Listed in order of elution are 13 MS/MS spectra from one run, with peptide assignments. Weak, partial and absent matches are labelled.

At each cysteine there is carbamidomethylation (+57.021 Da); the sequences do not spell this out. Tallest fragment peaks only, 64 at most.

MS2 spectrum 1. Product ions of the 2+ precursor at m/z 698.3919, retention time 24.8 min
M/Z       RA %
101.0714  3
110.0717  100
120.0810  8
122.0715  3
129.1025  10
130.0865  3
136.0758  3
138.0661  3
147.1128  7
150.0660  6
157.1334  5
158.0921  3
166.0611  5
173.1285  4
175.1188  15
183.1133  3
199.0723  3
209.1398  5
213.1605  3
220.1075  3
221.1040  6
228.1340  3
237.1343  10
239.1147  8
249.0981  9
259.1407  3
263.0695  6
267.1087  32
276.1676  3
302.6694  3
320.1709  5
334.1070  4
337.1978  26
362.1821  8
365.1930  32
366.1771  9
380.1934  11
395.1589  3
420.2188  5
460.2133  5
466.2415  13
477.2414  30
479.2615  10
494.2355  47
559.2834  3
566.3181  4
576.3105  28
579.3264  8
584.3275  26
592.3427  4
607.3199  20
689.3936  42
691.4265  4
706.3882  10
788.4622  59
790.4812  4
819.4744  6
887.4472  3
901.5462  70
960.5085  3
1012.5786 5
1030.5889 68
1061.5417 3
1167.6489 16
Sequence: GAVHEIVLVGGSTR isolated at M+1
Conf.: 0.99
Other contenders: none
Formula: C60H103N19O19
Backbone bonds with an ion: 10 of 13
Interpreted peaks: immonium H = 110.0717 | y9 = 901.5462 | y10 = 1030.5889 | y8 = 788.4622 | b5 = 494.2355 | y7 = 689.3936 | int HE = 267.1087 | b4 = 365.1930 | y5 = 477.2414 | y6 = 576.3105 | a4 = 337.1978 | y11^2 = 584.3275 | b6 = 607.3199 | y11 = 1167.6489 | y1 = 175.1188 | a5 = 466.2415 | int HEI = 380.1934 | b7 = 706.3882 | int VH = 237.1343 | int VHEI = 479.2615 | int HE-18 = 249.0981 | int VHE = 366.1771 | int HEI-18 = 362.1821 | int HE-28 = 239.1147 | a6 = 579.3264 | b8 = 819.4744 | y4 = 420.2188 | int VH-28 = 209.1398 | y10-18 = 1012.5786 | y5-17 = 460.2133 | a2 = 101.0714 | b3 = 228.1340 | y1-17 = 158.0921 | y6-17 = 559.2834 | y2-17 = 259.1407 | int IV = 213.1605 | y2 = 276.1676

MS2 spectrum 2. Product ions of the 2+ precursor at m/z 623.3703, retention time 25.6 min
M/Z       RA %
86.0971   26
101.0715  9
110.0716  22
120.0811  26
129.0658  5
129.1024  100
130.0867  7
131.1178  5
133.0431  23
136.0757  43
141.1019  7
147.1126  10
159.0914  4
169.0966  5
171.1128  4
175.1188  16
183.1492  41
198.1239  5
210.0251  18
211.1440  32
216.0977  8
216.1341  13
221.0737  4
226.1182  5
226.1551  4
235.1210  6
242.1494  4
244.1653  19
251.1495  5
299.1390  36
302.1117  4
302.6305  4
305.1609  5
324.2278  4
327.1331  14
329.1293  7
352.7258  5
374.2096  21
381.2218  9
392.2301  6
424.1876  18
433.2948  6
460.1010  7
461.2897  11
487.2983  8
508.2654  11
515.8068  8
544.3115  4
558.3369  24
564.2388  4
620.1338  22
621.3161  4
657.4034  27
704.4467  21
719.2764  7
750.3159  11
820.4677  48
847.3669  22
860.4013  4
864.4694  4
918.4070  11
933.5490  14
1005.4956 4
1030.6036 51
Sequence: SKPLYVALAQR
Conf.: 0.99
Other contenders: none
Formula: C57H96N16O15
Backbone bonds with an ion: 7 of 10
Interpreted peaks: y9 = 1030.6036 | y7 = 820.4677 | immonium Y = 136.0757 | y6 = 657.4034 | immonium L/I = 86.0971 | y5 = 558.3369 | int PLY = 374.2096 | y1 = 175.1188 | y8 = 933.5490 | b2 = 216.1341 | immonium Q = 101.0715 | y4 = 487.2983 | y9^2 = 515.8068 | b2-18 = 198.1239 | int PLYVA = 544.3115

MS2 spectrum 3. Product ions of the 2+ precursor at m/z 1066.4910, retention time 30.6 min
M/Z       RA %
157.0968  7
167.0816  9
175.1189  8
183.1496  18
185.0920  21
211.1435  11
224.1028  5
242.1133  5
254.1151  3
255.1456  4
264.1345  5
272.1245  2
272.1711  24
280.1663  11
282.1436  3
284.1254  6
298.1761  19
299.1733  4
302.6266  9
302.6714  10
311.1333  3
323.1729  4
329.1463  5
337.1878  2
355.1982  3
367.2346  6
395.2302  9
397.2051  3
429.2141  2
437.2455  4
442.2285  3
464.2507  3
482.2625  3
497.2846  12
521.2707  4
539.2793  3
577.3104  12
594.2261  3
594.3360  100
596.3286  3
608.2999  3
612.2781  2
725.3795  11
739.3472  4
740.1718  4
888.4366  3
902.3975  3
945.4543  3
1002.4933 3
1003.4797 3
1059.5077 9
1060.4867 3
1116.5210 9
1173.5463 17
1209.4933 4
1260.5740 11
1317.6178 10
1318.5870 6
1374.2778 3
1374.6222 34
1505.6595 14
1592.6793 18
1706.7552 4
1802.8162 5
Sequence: GSPSPLSMGGSGGGGGYMPPQPR isolated at M+1
Conf.: 0.99
Other contenders: none
Formula: C89H139N27O30S2
Backbone bonds with an ion: 18 of 22
Interpreted peaks: y5 = 594.3360 | y15 = 1374.6222 | y2 = 272.1711 | int SP = 185.0920 | int SPL = 298.1761 | int PL-28 = 183.1496 | y17 = 1592.6793 | y12 = 1173.5463 | y16 = 1505.6595 | y4 = 497.2846 | y5-17 = 577.3104 | int SPL-18 = 280.1663 | y6 = 725.3795 | int PL = 211.1435 | y13 = 1260.5740 | y14 = 1317.6178 | int PSPL = 395.2302 | int SP-18 = 167.0816 | y10 = 1059.5077 | y11 = 1116.5210 | y1 = 175.1189 | int SP-28 = 157.0968 | b3-18 = 224.1028 | y19 = 1802.8162 | b4 = 329.1463 | b3 = 242.1133 | int PSP-18 = 264.1345 | int PPQ = 323.1729 | b6-18 = 521.2707 | b8-18 = 739.3472 | y2-17 = 255.1456 | b4-18 = 311.1333 | y9 = 1002.4933 | int SPS-18 = 254.1151 | y7 = 888.4366 | int PSP = 282.1436 | y8 = 945.4543 | int PSPLS = 482.2625 | b7-18 = 608.2999 | b6 = 539.2793 | int SPS = 272.1245 | int PLSM = 429.2141

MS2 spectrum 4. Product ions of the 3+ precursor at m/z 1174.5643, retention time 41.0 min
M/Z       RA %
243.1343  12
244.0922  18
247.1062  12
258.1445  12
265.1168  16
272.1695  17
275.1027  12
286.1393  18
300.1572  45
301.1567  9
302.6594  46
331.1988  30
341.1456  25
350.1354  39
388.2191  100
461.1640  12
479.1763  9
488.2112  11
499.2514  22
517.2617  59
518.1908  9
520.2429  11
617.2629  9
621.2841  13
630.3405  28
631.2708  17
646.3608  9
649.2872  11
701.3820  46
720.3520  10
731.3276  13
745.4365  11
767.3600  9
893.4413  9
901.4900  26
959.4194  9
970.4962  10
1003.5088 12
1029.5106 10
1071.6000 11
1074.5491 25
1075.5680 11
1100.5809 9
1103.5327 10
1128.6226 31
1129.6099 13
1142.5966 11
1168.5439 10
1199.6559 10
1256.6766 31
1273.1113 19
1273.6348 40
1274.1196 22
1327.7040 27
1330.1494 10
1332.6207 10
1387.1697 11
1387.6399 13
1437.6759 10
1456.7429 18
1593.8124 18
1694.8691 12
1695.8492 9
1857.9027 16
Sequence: GLEYGEVNNPNEFSIYTHEAGAGGLSIAIEGPSK isolated at M+1
Conf.: 0.80
Other contenders: GLEYGEVN(deam)NPNEFSIYTHEAGAGGLSIAIEGPSK 0.15
Interpreted peaks for the first candidate: y4 = 388.2191 | y5 = 517.2617 | y7 = 701.3820 | b3 = 300.1572 | int EYG = 350.1354 | y12 = 1128.6226 | y14 = 1256.6766 | y3 = 331.1988 | y6 = 630.3405 | y15 = 1327.7040 | y9 = 901.4900 | int PNE = 341.1456 | y5-18 = 499.2514 | y25^2 = 1273.1113 | int NE = 244.0922 | int GEV = 286.1393 | y17 = 1593.8124 | y16 = 1456.7429 | b6-18 = 631.2708 | y19 = 1857.9027 | int YT = 265.1168 | a6 = 621.2841 | int GLS = 258.1445 | int LE = 243.1343 | y18 = 1694.8691 | int YT-18 = 247.1062 | y27^2 = 1387.1697 | int PNEF = 488.2112 | b6 = 649.2872 | b5 = 520.2429 | y11 = 1071.6000 | y21^2 = 1029.5106 | b28-17^2 = 1437.6759 | y13 = 1199.6559 | precursor-17^3 = 1168.5439 | y26^2 = 1330.1494 | b9-17 = 959.4194 | int EYGE = 479.1763

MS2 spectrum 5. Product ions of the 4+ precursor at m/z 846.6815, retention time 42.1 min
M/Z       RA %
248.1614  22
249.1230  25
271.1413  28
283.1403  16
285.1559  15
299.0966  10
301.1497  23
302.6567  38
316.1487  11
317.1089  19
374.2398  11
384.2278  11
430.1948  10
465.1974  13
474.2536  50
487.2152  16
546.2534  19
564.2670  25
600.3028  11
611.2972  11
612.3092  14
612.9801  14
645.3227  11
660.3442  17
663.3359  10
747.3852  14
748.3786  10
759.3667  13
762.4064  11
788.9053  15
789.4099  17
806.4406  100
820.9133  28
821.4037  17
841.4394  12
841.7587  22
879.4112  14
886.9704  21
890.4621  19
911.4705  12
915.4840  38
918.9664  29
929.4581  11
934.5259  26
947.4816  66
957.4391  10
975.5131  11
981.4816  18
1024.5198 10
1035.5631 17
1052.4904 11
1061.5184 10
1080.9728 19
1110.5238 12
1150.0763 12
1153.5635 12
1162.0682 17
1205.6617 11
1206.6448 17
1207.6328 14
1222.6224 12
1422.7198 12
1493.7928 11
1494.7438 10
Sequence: TFTDVVNIGIGGSDLGPVM(ox)ATNCLKPYATNLK isolated at M+1
Conf.: 0.98
Other contenders: none
Formula: C148H240N38O48S2
Backbone bonds with an ion: 16 of 31
Interpreted peaks: y7 = 806.4406 | b9 = 947.4816 | y16^2 = 918.9664 | y14^2 = 820.9133 | y8 = 934.5259 | b2 = 249.1230 | b5 = 564.2670 | y16-64^2 = 886.9704 | int GGSD = 317.1089 | b5-18 = 546.2534 | b8 = 890.4621 | y7-17 = 789.4099 | y22^2 = 1162.0682 | int NIG = 285.1559 | y14-64^2 = 788.9053 | y13^2 = 747.3852 | y16^3 = 612.9801 | y10 = 1207.6328 | b4 = 465.1974 | b7-18 = 759.3667 | y22-17^2 = 1153.5635 | y12 = 1422.7198 | b6-18 = 645.3227 | b9-18 = 929.4581 | y13 = 1493.7928 | int TDV = 316.1487 | y3 = 374.2398 | b6 = 663.3359 | y19^2 = 1061.5184

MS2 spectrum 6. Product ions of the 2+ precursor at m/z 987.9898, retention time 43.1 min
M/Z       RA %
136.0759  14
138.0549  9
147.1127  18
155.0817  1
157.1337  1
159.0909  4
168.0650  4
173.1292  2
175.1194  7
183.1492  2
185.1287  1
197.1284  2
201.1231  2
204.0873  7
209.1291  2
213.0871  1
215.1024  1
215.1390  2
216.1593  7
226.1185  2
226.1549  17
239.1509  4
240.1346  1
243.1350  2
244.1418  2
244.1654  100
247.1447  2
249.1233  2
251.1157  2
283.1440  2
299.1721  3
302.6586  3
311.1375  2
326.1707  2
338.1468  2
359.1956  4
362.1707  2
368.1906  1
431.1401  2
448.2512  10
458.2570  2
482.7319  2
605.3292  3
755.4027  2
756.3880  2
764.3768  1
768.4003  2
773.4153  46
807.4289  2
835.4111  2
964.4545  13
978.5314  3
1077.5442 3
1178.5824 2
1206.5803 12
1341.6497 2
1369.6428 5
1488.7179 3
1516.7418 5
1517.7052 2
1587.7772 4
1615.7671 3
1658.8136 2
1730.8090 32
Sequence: VREFTMAEIEYFVDPK isolated at M+1
Conf.: 0.99
Other contenders: none
Formula: C91H136N20O27S
Backbone bonds with an ion: 11 of 15
Interpreted peaks: y2 = 244.1654 | b14 = 1730.8090 | y1 = 147.1127 | y2-18 = 226.1549 | immonium Y = 136.0759 | b8 = 964.4545 | b10 = 1206.5803 | b11 = 1369.6428 | y3 = 359.1956 | a13 = 1587.7772 | b2-17 = 239.1509 | b13 = 1615.7671 | b9 = 1077.5442 | y5 = 605.3292 | b7 = 835.4111 | b8^2 = 482.7319 | y11 = 1341.6497 | int YF-28 = 283.1440 | a10 = 1178.5824 | int FT = 249.1233 | int FVD = 362.1707 | y6 = 768.4003 | int EI-28 = 215.1390 | int YF = 311.1375 | int EI = 243.1350 | y4 = 458.2570 | int FV = 247.1447 | b6 = 764.3768 | b3-17 = 368.1906 | int DP = 213.0871 | int VD = 215.1024

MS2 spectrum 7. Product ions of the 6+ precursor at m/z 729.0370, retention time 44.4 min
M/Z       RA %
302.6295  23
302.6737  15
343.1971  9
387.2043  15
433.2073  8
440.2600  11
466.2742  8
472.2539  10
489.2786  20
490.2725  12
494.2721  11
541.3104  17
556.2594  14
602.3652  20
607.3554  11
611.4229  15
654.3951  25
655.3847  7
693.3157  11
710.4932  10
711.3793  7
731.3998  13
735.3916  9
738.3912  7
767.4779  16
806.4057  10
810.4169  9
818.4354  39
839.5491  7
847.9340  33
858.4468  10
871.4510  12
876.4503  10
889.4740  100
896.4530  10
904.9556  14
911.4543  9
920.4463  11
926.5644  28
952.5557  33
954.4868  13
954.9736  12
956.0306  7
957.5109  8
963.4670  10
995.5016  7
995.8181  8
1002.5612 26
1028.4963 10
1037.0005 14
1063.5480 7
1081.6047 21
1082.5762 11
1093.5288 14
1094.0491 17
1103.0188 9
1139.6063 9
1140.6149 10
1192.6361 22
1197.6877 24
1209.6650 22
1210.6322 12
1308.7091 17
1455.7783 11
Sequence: IMSGVLHLGN(deam)VEFGERDEVSFIKNPETLDHIASELSINR isolated at M+2
Conf.: 0.55
Other contenders: IMSGVLHLGNVEFGERDEVSFIKN(deam)PETLDHIASELSINR isolated at M+2 0.20; IMSGVLHLGNVEFGERDEVSFIKNPETLDHIASELSINR isolated at M+3 0.15
Interpreted peaks for the first candidate: y8 = 889.4740 | y7 = 818.4354 | y15^2 = 847.9340 | y9 = 1002.5612 | y4 = 489.2786 | y5 = 602.3652 | int PETLD = 556.2594 | y16^2 = 904.9556 | y6 = 731.3998 | y8-18 = 871.4510 | y13^3 = 490.2725 | int PETLDH = 693.3157 | y23^3 = 876.4503 | y4-17 = 472.2539 | y16-17^2 = 896.4530 | y10 M+1 = 1140.6149 | y10 = 1139.6063 | int VEFG = 433.2073 | b7 = 738.3912

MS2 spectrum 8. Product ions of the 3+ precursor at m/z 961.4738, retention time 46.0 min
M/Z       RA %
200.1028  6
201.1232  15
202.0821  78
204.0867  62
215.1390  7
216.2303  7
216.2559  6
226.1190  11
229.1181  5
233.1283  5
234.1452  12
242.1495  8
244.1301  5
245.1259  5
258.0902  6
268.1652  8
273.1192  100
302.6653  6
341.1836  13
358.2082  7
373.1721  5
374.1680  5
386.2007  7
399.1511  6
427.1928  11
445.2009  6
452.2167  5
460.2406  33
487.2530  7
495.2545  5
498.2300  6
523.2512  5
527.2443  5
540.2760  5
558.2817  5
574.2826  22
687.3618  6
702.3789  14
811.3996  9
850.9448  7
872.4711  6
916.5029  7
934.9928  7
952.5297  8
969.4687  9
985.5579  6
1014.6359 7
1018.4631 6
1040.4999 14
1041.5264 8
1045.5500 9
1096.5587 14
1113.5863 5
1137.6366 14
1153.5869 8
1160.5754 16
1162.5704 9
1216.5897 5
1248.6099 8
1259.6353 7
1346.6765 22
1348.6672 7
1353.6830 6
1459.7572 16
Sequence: SNAITAATEAACM(ox)ILSVDETIKNPESK isolated at M+2
Conf.: 0.99
Other contenders: none
Formula: C119H202N32O46S2
Backbone bonds with an ion: 15 of 26
Interpreted peaks: b3 = 273.1192 | b2 = 202.0821 | y4 = 460.2406 | y12 = 1346.6765 | y5 = 574.2826 | y13 = 1459.7572 | y10 = 1160.5754 | int LS = 201.1232 | y6 = 702.3789 | y2 = 234.1452 | int TAA-18 = 226.1190 | y9 = 1045.5500 | b4 = 386.2007 | a4 = 358.2082 | y8 = 916.5029 | y11 = 1259.6353 | b5 = 487.2530 | int IT = 215.1390 | b6 = 558.2817 | int AATE = 373.1721 | b6-18 = 540.2760 | a3 = 245.1259 | int TAA = 244.1301

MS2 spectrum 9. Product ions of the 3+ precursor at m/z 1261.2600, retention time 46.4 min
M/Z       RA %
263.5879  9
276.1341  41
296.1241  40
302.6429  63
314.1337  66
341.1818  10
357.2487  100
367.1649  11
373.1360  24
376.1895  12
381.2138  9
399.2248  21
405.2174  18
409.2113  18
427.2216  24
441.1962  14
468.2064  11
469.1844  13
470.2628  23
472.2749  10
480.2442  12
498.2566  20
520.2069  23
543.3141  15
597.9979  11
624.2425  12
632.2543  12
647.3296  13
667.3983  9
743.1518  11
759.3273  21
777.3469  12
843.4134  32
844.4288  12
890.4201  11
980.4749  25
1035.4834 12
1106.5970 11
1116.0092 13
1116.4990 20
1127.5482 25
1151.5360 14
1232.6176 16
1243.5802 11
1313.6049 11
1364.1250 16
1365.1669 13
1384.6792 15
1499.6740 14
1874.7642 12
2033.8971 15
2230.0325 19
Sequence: SGLFQEDLYPDTIAPVSSISCDAWFHGQDADPIK isolated at M+2
Conf.: 0.90
Other contenders: none
Formula: C169H247N41O56S
Backbone bonds with an ion: 15 of 33
Interpreted peaks: y3 = 357.2487 | int PDT = 314.1337 | int PDT-18 = 296.1241 | y8 = 843.4134 | y10 = 1127.5482 | y9 = 980.4749 | int QED = 373.1360 | b7-18 = 759.3273 | int PDTIA = 498.2566 | y20 = 2230.0325 | b4 = 405.2174 | y25^2 = 1364.1250 | y18 = 2033.8971 | y5 = 543.3141 | y12 = 1384.6792 | y13 = 1499.6740 | b7 = 777.3469 | b9-18 = 1035.4834 | b8 = 890.4201 | y11 = 1313.6049 | y4 = 472.2749

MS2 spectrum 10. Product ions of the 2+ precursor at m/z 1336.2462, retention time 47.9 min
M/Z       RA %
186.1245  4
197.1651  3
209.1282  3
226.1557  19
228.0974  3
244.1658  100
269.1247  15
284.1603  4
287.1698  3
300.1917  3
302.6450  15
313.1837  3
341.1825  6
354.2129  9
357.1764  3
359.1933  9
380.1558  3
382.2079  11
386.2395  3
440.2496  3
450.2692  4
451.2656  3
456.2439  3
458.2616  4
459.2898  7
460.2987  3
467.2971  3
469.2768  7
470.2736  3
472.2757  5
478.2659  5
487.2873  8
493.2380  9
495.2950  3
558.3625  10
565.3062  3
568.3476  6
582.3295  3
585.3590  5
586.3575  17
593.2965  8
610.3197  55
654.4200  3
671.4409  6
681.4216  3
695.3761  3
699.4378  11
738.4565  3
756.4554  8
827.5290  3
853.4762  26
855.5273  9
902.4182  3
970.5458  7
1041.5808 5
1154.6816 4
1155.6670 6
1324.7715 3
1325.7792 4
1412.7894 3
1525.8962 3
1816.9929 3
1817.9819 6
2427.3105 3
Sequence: KGTSLVLGVDALGLSIYEPGNLLDPK isolated at M+2
Conf.: 0.99
Other contenders: none
Formula: C121H201N29O38
Backbone bonds with an ion: 16 of 25
Interpreted peaks: y2 = 244.1658 | int PGNLLD = 610.3197 | y8 = 853.4762 | y2-18 = 226.1557 | b6 = 586.3575 | int PGN = 269.1247 | b7 = 699.4378 | int PGNL = 382.2079 | a6 = 558.3625 | b9 = 855.5273 | y3 = 359.1933 | b5 = 487.2873 | b8 = 756.4554 | a5 = 459.2898 | b10 = 970.5458 | b5-18 = 469.2768 | y3-18 = 341.1825 | a7 = 671.4409 | b6-18 = 568.3476 | b18 M+1 = 1817.9819 | y4 = 472.2757 | y5 = 585.3590 | b11 = 1041.5808 | b14 M+1 = 1325.7792 | b12 = 1154.6816 | b2 = 186.1245 | b3 = 287.1698 | b7-18 = 681.4216 | b18 = 1816.9929 | int PGNLL = 495.2950 | int SLV = 300.1917 | b4-17 = 357.1764 | a9 = 827.5290 | int NLLD = 456.2439 | b14 = 1324.7715 | b8-18 = 738.4565

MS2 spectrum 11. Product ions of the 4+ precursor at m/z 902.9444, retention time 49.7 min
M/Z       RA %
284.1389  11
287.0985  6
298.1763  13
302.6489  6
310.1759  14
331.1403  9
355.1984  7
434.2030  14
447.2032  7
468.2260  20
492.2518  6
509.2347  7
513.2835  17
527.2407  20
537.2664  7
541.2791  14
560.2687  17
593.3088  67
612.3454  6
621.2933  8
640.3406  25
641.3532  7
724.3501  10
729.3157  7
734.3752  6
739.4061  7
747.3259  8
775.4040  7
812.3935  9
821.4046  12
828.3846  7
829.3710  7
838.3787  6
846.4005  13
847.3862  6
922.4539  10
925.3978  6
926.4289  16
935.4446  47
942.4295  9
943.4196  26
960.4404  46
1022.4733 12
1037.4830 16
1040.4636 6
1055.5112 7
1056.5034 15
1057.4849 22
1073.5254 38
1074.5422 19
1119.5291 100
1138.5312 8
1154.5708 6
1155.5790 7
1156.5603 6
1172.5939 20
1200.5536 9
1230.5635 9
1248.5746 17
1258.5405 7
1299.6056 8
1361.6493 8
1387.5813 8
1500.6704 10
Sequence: VGYNPDTVNIVPISGWVGDNM(ox)LEPSPNMPWYK isolated at M+3
Conf.: 0.85
Other contenders: none
Formula: C164H241N39O49S2
Backbone bonds with an ion: 15 of 31
Interpreted peaks: y9 = 1119.5291 | y4 = 593.3088 | y7 = 935.4446 | b9 = 960.4404 | b10 = 1073.5254 | b9-17 = 943.4196 | int PISGWV = 640.3406 | y7^2 = 468.2260 | b11 = 1172.5939 | y10 = 1248.5746 | y9^2 = 560.2687 | b10-17 = 1056.5034 | y2 = 310.1759 | int PISGW = 541.2791 | b4 = 434.2030 | int PIS = 298.1763 | b8 = 846.4005 | y8 = 1022.4733 | int PW = 284.1389 | y5 = 724.3501 | int SGW = 331.1403 | b9-18 = 942.4295 | y10-18 = 1230.5635 | b7 = 747.3259 | y11 = 1361.6493 | int PISG = 355.1984 | b7-18 = 729.3157 | int PWY = 447.2032 | b10-18 = 1055.5112 | b8-18 = 828.3846 | b8-17 = 829.3710 | b11-17 = 1155.5790 | y17^2 = 1040.4636 | int GDN = 287.0985

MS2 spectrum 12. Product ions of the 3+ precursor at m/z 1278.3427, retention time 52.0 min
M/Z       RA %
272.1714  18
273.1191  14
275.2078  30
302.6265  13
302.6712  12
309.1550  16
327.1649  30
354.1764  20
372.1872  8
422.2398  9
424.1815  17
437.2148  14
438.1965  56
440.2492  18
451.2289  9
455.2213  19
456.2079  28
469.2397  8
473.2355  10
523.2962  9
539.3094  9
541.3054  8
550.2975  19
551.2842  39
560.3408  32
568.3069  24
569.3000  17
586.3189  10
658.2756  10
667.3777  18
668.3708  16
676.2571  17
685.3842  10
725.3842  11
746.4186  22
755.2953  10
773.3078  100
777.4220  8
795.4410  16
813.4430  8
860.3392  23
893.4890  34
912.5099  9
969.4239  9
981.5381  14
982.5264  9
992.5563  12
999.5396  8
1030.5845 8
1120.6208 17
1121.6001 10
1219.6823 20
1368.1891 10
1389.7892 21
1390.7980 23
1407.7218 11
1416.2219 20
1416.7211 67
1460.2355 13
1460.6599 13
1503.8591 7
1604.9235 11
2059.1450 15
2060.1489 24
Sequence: QGSVTIVGAVSPPGGDFSDPVTSATLGIVQVFWGLDKK isolated at M+3
Conf.: 0.75
Other contenders: QGSVTIVGAVSPPGGDFSDPVTSATLGIVQ(deam)VFWGLDKK isolated at M+2 0.15
Interpreted peaks for the first candidate: y27^2 M+1 = 1416.7211 | y7 = 893.4890 | y5 = 560.3408 | y2 = 275.2078 | b5-17 = 456.2079 | b6-18 = 568.3069 | y19 M+1 = 2060.1489 | y12 M+1 = 1390.7980 | y6 = 746.4186 | y12 = 1389.7892 | b4-18 = 354.1764 | y27^2 = 1416.2219 | y10 = 1219.6823 | b5-18 = 455.2213 | b7-18 = 667.3777 | y9 = 1120.6208 | b6-17 = 569.3000 | int PPGGD = 424.1815 | b9-18 = 795.4410 | int PPGG = 309.1550 | y19 = 2059.1450 | b3 = 273.1191 | y8 = 992.5563 | y27-17^2 = 1407.7218 | b8-17 = 725.3842 | b5 = 473.2355 | b7 = 685.3842 | b6 = 586.3189 | b10 = 912.5099 | b11-17 = 982.5264 | b9 = 813.4430 | b4 = 372.1872 | b11 = 999.5396

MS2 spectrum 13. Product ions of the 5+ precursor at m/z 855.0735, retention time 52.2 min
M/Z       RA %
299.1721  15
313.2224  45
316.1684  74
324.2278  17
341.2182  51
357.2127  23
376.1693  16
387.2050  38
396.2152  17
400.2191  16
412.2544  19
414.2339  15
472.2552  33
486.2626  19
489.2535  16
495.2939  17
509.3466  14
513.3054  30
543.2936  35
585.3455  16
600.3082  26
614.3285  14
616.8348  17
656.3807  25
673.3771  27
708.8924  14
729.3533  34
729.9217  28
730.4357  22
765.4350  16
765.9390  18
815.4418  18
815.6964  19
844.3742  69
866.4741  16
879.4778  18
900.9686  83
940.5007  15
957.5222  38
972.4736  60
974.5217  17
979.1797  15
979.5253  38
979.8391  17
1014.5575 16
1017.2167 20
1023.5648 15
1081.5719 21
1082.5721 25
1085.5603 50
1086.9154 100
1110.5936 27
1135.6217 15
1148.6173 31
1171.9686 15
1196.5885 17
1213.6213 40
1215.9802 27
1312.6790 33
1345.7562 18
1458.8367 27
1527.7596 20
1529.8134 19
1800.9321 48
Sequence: TALAGVIMALAPLLGKENTIEHLLPMFLVQLKDENPDVR isolated at M+1
Conf.: 0.85
Other contenders: none
Formula: C193H321N49O55S2
Backbone bonds with an ion: 18 of 38
Interpreted peaks: y28^3 = 1086.9154 | y15^2 = 900.9686 | int IMA = 316.1684 | y7 = 844.3742 | y8 = 972.4736 | int LVQ = 341.2182 | y9 = 1085.5603 | y15 = 1800.9321 | y10 = 1213.6213 | y16^2 = 957.5222 | int MALA = 387.2050 | y9^2 = 543.2936 | y6 = 729.3533 | y11 = 1312.6790 | b6 = 513.3054 | y29^3 = 1110.5936 | y5 = 600.3082 | y18^2 = 1082.5721 | b4 = 357.2127 | y4 = 486.2626 | y10-17 = 1196.5885 | int PLL = 324.2278 | b6-18 = 495.2939 | int PMF = 376.1693 | int LPMF = 489.2535 | y31^3 = 1171.9686 | b5 = 414.2339 | y25^3 = 979.1797 | int PLLGK = 509.3466

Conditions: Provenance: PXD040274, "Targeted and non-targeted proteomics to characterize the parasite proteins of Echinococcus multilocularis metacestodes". The sample derives from Echinococcus multilocularis. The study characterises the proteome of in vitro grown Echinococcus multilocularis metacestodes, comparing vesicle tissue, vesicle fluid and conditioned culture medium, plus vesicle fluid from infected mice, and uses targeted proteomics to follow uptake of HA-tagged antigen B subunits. The digesting enzyme was trypsin. For these spectra the fragmentation method was HCD.